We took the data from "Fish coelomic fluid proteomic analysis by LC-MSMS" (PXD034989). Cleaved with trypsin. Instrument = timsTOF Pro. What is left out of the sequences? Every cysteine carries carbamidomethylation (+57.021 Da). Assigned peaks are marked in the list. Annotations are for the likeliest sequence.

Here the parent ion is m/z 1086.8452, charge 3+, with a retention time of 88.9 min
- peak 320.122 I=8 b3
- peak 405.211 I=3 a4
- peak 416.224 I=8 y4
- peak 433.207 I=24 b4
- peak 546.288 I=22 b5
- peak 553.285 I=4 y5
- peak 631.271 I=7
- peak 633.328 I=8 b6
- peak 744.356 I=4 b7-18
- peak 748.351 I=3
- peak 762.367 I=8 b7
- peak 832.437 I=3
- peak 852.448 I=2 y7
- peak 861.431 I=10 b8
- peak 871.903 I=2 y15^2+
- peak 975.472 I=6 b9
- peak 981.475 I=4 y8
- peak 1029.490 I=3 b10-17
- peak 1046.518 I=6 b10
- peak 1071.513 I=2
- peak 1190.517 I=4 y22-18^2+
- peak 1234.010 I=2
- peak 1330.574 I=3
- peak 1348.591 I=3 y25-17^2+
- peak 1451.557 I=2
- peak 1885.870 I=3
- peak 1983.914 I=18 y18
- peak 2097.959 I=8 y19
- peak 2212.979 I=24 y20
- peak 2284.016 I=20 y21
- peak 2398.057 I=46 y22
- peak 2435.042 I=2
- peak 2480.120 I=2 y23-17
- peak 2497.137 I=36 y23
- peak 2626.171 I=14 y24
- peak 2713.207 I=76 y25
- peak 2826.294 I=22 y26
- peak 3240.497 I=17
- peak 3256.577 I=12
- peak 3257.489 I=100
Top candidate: GDFLISEVNADNPGSAEDGEFIELWHPSGR (prob. 0.90)
PTMs: none | Molecular formula: C143H208N38O50 | Precursor mass error: +7.2 ppm | Cleavages seen: 15 of 29 | Precursor neutral mass: 3257.514 Da